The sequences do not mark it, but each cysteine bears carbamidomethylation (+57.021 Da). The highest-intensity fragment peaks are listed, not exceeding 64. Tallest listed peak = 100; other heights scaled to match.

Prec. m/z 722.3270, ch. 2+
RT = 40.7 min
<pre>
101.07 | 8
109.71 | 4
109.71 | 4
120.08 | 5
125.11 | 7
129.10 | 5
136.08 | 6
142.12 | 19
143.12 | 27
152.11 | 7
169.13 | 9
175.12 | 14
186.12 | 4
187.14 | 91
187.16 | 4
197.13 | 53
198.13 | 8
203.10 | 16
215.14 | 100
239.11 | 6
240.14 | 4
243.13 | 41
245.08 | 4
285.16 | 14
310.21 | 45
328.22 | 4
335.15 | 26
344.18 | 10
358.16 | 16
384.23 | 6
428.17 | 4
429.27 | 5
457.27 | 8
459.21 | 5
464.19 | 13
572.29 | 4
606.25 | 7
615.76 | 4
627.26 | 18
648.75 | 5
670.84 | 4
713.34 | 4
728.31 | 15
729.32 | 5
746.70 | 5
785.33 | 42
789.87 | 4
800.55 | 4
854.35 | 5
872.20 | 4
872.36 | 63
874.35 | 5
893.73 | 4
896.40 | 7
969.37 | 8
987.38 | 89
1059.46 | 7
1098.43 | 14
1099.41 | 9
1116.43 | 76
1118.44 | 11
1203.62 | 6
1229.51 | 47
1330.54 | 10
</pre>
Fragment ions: 136.08 -> immonium Y, 175.12 -> y1, 187.14 -> a2, 197.13 -> b2-18, 215.14 -> b2, 243.13 -> LE internal, 245.08 -> ED internal, 310.21 -> b3-18, 328.22 -> b3, 335.15 -> y2, 344.18 -> TLE internal, 358.16 -> LED internal, 428.17 -> y7-17^2, 429.27 -> a4, 457.27 -> b4, 459.21 -> TLED internal, 464.19 -> y3, 572.29 -> b5, 606.25 -> y10-18^2, 627.26 -> y4, 728.31 -> y5, 785.33 -> y6, 854.35 -> y7-18, 872.36 -> y7, 969.37 -> y8-18, 987.38 -> y8, 1098.43 -> y9-18, 1099.41 -> y9-17, 1116.43 -> y9, 1229.51 -> y10
Leading candidate: LTLEDSGTYECR
Probability correct: 0.99
Other contenders: none close
Molecular formula: C59H94N16O24S | Precursor mass error: +3.2 ppm | Share of listed intensity explained: 78% | Order not fixed by the main ion series: L1-T2

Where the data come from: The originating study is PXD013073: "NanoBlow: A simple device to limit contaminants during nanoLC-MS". The biological source of the sample is Mus musculus. Whole mouse brain lysed in SDC, reduced/alkylated, trypsin digested, HLB-SPE cleanup; Easy-nLC 1000 with 7 cm C18-AQ column, 12 or 120 min gradients, Q Exactive positive mode, top-15 DDA HCD. Experimental condition: material: brain tryptic digest; dose: 100 ng peptide injected. The proteins were cleaved with trypsin. Instrument: Q Exactive (fragmentation by HCD).